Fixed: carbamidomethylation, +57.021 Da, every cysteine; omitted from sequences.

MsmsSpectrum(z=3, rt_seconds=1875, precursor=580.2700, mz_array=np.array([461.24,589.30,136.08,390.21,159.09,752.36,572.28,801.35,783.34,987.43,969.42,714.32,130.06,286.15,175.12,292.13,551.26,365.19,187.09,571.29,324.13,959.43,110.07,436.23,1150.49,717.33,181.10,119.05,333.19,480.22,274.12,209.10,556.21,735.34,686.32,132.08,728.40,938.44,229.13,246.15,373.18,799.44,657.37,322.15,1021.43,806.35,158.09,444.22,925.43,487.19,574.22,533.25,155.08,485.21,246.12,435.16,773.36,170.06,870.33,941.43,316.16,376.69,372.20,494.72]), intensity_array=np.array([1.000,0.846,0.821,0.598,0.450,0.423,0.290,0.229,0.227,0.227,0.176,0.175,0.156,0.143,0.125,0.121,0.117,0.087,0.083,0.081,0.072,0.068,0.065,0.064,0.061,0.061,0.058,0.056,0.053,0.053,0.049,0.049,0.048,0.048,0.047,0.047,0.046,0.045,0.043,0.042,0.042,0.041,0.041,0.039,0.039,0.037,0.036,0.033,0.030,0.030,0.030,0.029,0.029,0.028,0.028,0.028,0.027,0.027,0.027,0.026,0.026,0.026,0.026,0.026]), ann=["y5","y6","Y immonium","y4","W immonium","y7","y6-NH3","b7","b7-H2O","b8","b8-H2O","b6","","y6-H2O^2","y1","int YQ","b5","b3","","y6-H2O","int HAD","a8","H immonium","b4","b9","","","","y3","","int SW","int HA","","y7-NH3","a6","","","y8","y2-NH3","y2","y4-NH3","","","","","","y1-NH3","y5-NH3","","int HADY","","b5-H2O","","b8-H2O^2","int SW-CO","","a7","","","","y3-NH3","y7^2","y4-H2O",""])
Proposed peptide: VQHADYSWYQAGSAR
Assignment confidence: 99%
Modifications: none
Molecular formula: C77H107N23O24
Explained intensity: 87%
From protein: Immunoglobulin superfamily member 8 (IGSF8, Q969P0)
Residues: 550-564
Organism: Homo sapiens
Stretches of unproven order: V1-H3

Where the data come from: Organism of origin: Homo sapiens. Fragmentation | HCD.